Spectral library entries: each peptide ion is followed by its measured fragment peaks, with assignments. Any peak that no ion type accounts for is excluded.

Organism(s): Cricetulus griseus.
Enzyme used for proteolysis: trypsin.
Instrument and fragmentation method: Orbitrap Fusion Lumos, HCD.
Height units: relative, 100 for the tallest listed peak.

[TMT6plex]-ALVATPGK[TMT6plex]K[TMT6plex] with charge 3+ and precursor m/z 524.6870
230.170 91 whole tag
301.208 11 b(1)+
376.276 39 y(1)+
414.291 13 b(2)+
444.307 17 y(4)++
530.350 100 y(6)++
584.397 10 b(4)+
887.606 16 y(4)+
ID confidence: 99%

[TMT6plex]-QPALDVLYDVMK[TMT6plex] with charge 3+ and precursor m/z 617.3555
136.076 19 imm Y
229.118 5 int. LD
230.170 31 whole tag
279.098 6 int. YD
358.229 26 b(1)+
376.276 48 y(1)+
397.209 5 int. PALD
507.317 47 y(2)+
526.320 15 b(3)+
606.385 21 y(3)+
639.403 8 b(4)+
689.386 4 y(10)-H2O++
721.412 25 y(4)+
754.430 100 b(5)+
825.504 4 a(6)+
853.498 45 b(6)+
884.476 17 y(5)+
966.580 15 b(7)+
1244.673 4 b(9)+
ID confidence: 99%

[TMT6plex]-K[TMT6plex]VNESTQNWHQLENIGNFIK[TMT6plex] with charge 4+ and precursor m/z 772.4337
159.092 22 imm W
230.170 84 whole tag
376.276 68 y(1)+
465.295 10 b(4)++
489.360 31 y(2)+
561.638 17 b(10)+++
604.325 44 b(11)+++
623.363 34 b(7)++
636.428 14 y(3)+
680.385 100 b(8)++
685.033 9 b(13)+++
750.469 11 y(4)+
807.491 39 y(5)+
1034.617 11 y(7)+
1359.757 10 b(8)+
ID confidence: 99%